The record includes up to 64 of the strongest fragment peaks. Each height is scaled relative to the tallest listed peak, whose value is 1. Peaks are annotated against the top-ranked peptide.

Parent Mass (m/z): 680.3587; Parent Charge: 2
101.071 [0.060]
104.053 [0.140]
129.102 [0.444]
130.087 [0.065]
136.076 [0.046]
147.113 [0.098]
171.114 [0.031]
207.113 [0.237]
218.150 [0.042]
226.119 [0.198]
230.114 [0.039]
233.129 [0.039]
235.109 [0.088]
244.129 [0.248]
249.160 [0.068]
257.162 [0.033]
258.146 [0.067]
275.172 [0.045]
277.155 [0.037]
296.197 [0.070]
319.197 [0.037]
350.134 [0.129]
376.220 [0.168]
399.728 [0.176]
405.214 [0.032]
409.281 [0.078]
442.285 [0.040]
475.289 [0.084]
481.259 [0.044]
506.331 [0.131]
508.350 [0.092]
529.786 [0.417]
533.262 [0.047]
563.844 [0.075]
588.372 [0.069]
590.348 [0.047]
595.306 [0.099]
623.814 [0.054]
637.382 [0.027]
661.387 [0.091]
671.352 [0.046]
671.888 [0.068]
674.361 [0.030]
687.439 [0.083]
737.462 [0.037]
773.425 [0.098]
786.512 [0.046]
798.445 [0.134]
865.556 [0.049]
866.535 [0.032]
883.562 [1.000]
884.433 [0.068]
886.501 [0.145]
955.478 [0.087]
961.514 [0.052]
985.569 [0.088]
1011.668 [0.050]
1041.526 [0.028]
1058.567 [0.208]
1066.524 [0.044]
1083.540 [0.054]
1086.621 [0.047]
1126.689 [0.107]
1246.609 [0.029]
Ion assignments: {"y1": 147.113, "y2": 218.150, "y3": 319.197, "y6": 590.348, "y7": 661.387, "y8": 798.445, "y8(2+)": 399.728, "y9": 961.514, "y9(2+)": 481.259, "y10": 1058.567, "y10(2+)": 529.786, "y11(2+)": 595.306, "y12": 1246.609, "y12(2+)": 623.814, "b2": 171.114, "b10": 1041.526, "y1-H2O": 129.102, "y1-NH3": 130.087, "precursor-H2O(2+)": 671.352, "int(ATA-H2O)": 226.119, "int(ATA)": 244.129, "imm(M)": 104.053, "imm(Y)": 136.076}
Rank 1: LGMPYHASIATAK
Conf.: 99%
Mods: none
Calculated mass: 1358.7017 Da
Error: +0.9 ppm
Explained intensity: 42%
Bond coverage: 10 of 12
Taxon: Cellulophaga lytica
Observed mass: 1358.703 Da
Residues the ladder does not order: S8-A10
Likely co-fragmented peptide: SFDKPVVIVTQK [z=2] - b2 235.109, y2 275.172, b3 350.134, y3 376.220, y4 475.289, y5 588.372, y6 687.439, b7 773.425, y7 786.512, y8 883.562, b8 886.501, b9 985.569, b10 1086.621, y10 1126.689

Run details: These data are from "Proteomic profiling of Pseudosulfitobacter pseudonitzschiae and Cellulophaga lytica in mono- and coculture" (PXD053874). The study covers Cellulophaga lytica and Pseudosulfitobacter pseudonitzschiae. Digestion was done with trypsin. MS instrument: Orbitrap Exploris 480 | fragmentation: HCD.